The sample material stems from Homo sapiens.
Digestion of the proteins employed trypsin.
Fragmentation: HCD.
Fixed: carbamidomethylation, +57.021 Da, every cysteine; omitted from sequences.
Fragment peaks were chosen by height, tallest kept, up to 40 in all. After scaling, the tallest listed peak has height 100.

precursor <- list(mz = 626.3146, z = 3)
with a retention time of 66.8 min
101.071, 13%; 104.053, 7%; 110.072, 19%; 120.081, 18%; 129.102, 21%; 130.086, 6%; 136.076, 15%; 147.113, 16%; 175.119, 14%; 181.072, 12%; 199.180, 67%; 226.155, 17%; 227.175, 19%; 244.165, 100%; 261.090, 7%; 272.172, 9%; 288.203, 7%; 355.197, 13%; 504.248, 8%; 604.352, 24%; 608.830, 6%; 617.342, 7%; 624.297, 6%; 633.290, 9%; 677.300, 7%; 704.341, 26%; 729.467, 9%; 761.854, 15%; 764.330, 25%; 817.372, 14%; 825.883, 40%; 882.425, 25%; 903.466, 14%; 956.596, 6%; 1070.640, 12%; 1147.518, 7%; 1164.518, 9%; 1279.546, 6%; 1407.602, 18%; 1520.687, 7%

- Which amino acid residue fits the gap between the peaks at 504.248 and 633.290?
  The difference is 129.042, which corresponds to glutamate (E), residue mass 129.043.

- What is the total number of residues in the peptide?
  Number of residues: 15.

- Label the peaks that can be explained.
  y1 at 147.11; y2 at 244.17; y4 at 504.25; y5 at 633.29; y6 at 764.33; y11++ at 704.34; y12++ at 761.85; y13++ at 825.88; y14++ at 882.43; b2 at 227.18; b7 at 903.47; y1-H2O at 129.10; y1-NH3 at 130.09; y2-H2O at 226.16; y3-H2O at 355.20; y13-NH3++ at 817.37; a2 at 199.18; int ME at 261.09; immonium Q at 101.07; immonium M at 104.05; immonium Y at 136.08

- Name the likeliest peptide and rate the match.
  ILQDYRNPLMEMEPK (0.99)